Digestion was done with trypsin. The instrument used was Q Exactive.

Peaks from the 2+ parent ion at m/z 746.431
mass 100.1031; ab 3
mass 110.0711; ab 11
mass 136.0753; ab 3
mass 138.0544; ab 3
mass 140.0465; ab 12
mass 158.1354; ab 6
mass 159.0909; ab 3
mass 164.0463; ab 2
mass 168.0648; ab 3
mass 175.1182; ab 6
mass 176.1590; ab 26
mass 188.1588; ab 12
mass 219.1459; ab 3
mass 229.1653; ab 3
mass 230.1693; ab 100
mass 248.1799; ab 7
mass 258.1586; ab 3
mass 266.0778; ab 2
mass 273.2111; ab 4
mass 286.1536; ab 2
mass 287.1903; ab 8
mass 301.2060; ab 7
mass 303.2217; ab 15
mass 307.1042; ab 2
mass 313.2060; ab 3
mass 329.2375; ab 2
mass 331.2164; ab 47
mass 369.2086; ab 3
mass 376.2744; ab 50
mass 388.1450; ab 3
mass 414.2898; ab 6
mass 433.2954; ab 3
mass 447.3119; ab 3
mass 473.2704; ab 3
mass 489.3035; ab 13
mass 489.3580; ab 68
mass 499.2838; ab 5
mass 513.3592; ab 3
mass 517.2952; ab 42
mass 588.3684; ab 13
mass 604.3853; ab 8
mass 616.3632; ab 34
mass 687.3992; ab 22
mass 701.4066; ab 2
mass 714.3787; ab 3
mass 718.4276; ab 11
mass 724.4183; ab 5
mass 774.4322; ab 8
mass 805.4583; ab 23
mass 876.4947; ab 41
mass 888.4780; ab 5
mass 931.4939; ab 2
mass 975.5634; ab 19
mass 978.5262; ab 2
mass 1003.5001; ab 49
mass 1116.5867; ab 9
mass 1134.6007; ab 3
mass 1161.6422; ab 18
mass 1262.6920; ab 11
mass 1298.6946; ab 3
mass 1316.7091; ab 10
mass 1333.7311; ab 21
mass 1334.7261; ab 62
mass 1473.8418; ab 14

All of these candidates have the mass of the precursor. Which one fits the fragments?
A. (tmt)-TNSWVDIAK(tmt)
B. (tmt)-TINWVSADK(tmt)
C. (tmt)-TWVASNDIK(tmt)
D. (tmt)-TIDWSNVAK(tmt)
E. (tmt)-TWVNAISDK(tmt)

Best fit: C
The counts of b and y ions that match are 5 for A, 4 for B, 16 for C, 5 for D and 8 for E.

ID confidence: 99%
Matched peaks: whole tag (230.1693), y(2) (489.3580), y(1) (376.2744), b(7) (1003.5001), b(1) (331.2164), b(2) (517.2952), y(6) (876.4947), b(3) (616.3632), y(5) (805.4583), b(4) (687.3992), y(7) (975.5634), y(8) (1161.6422), a(1) (303.2217), a(2) (489.3035), a(3) (588.3684), y(4) (718.4276), b(8) (1116.5867), y(3) (604.3853), b(5) (774.4322), b(2)-H2O (499.2838), b(6) (888.4780), int. WV-CO (258.1586), imm W (159.0909), int. ASND (388.1450), y(4)-NH3 (701.4066), int. WV (286.1536)